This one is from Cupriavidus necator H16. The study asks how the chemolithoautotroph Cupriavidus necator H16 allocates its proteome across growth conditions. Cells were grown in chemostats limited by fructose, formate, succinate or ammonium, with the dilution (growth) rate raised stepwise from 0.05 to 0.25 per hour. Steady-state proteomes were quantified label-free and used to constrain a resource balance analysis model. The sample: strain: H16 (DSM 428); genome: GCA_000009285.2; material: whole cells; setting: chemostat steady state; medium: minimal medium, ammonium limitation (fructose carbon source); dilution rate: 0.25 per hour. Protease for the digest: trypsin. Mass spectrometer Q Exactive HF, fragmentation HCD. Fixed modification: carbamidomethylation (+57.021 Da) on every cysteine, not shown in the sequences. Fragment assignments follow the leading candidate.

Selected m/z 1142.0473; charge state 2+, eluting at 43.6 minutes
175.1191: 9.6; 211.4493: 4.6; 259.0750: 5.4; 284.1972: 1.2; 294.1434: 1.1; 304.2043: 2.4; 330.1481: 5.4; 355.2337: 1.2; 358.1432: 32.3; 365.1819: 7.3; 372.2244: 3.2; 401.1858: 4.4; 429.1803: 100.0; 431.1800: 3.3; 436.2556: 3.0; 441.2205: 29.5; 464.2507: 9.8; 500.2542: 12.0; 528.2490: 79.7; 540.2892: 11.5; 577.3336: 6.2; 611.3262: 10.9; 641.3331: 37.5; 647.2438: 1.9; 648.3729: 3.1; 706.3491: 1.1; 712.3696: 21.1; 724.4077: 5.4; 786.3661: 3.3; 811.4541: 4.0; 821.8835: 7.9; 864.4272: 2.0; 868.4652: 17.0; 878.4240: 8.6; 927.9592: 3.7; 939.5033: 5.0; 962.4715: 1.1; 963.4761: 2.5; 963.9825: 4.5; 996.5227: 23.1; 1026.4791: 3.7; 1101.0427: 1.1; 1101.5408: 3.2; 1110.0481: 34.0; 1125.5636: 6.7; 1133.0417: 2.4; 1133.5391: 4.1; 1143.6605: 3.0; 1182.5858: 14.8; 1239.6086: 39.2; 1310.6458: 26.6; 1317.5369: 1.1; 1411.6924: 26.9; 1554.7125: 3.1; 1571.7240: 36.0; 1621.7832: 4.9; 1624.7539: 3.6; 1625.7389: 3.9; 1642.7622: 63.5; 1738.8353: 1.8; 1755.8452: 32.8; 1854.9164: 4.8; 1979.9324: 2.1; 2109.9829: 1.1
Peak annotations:
175.1191 → y1
259.0750 → b2
284.1972 → int AVI
294.1434 → b3-CH4SO
330.1481 → a3
355.2337 → int AVIA
358.1432 → b3
365.1819 → b4-CH4SO
401.1858 → a4
429.1803 → b4
441.2205 → y3
464.2507 → b5-CH4SO
500.2542 → a5
528.2490 → b5
540.2892 → y4
577.3336 → b6-CH4SO
611.3262 → y5
641.3331 → b6
648.3729 → b7-CH4SO
706.3491 → y15^2
712.3696 → b7
724.4077 → y6
786.3661 → y16^2
821.8835 → y17^2
868.4652 → y8
878.4240 → y18^2
927.9592 → y19^2
939.5033 → y9
963.4761 → y20^2
963.9825 → y20^2 isotope
996.5227 → y10
1026.4791 → b10-H2O
1110.0481 → prec-CH4SO^2
1125.5636 → y11
1133.0417 → prec-H2O^2
1133.5391 → prec-NH3^2
1182.5858 → y12
1239.6086 → y13
1310.6458 → y14
1411.6924 → y15
1571.7240 → y16
1624.7539 → y17-H2O
1625.7389 → y17-NH3
1642.7622 → y17
1755.8452 → y18
1854.9164 → y19
1979.9324 → b21
Best candidate: (-17.03)-QM(+15.99)VAVIACTAGGEGAGSLAVHER
ID confidence: 99%
Formula: C94H155N29O33S2
Matched intensity: 95%
Bonds covered: 20 of 22
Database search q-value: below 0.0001
Organism: Cupriavidus necator